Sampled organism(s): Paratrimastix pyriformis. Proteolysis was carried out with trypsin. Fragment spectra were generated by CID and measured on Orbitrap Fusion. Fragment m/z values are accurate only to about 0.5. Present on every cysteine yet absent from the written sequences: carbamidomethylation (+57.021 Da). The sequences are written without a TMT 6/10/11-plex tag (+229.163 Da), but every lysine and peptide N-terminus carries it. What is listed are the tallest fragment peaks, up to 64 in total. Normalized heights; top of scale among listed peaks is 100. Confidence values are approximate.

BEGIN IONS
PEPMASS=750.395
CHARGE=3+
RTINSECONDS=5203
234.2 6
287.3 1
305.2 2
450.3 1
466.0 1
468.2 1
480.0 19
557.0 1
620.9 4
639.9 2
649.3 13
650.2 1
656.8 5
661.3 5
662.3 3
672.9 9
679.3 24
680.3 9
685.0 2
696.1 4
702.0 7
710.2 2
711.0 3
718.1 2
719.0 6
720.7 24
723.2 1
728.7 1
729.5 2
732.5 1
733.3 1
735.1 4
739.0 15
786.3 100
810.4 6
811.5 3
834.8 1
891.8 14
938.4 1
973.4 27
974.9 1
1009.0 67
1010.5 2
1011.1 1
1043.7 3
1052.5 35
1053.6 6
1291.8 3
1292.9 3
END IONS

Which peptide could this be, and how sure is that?
EEIKPGQAGAMPNYASQ
Conf.: very high

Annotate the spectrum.
786.3 b11^2, 1009.0 b15^2, 1052.5 b16^2, 973.4 b14^2, 679.3 y6, 720.7 b10^2, 480.0 b4^2, 891.8 b13^2, 680.3 y6 13C, 810.4 y7, 234.2 y2, 656.8 b8^2, 661.3 y6-18, 620.9 b7^2, 811.5 y7 13C, 1291.8 y13, 685.0 b9^2